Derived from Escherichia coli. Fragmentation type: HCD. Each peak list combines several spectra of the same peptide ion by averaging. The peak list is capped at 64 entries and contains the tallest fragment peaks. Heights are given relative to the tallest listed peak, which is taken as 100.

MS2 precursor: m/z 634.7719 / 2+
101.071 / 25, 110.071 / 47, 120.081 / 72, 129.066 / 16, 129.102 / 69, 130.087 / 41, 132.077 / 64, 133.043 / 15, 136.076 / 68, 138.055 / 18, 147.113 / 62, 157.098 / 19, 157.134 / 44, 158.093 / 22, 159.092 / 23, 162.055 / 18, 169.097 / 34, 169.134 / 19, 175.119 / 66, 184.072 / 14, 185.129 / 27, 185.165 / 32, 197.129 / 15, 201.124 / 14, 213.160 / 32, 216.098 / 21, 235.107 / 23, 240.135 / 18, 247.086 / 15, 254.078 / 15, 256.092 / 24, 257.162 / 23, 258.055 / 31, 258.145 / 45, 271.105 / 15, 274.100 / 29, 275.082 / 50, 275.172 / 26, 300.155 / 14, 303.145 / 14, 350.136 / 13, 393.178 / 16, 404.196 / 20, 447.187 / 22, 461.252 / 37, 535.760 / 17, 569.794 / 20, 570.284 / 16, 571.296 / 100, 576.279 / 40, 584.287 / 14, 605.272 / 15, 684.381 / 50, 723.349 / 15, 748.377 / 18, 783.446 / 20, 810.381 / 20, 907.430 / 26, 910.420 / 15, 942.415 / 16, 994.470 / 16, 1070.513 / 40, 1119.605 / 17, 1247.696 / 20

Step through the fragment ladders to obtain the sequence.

The precursor appears at m/z 634.7719 with charge 2+; its neutral mass is 1267.529 Da.

y ladder (C-terminus first), start = water + proton (19.018):
y1 147.113: +128.095 = K
y2 275.172: +128.059 = Q
y3 461.252: +186.080 = W
y4 576.279: +115.027 = a mass that would fit D
y5 723.349: +147.070 = F
y6 810.381: +87.032 = S
y7 907.430: +97.049 = P
y8 994.470: +87.040 = S
Remainder from the last y ion to MH+: 274.07 = a gap, left open

Combined: (274.07 Da)SPSF(115.027 Da)WQK. These steps give only the mass of each gap.

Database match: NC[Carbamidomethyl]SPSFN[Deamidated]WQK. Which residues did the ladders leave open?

The gap of 274.07 is NC[Carbamidomethyl], calculated 274.074.
The gap of 115.027 is N[Deamidated], calculated 115.027.
Its calculated mass is 1267.529 Da, and the precursor gives 1267.529.

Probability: 99%
Peak assignments: 147.113 [y1+ +K], 275.172 [y2+ +Q], 461.252 [y3+ +W], 576.279 [y4+ +N[Deamidated]], 723.349 [y5+ +F], 810.381 [y6+ +S], 907.430 [y7+ +P], 994.470 [y8+ +S], 275.082 [b2+ +NC[Carbamidomethyl]], 129.102 [y1-H2O+], 130.087 [y1-NH3+], 257.162 [y2-H2O+], 258.145 [y2-NH3+], 258.055 [b2-NH3+], 247.086 [a2+], 350.136 [internal SFN[Deamidated]], 447.187 [internal PSFN[Deamidated]], 101.071 [Q immonium], 120.081 [F immonium], 133.043 [C(cam) immonium], 159.092 [W immonium]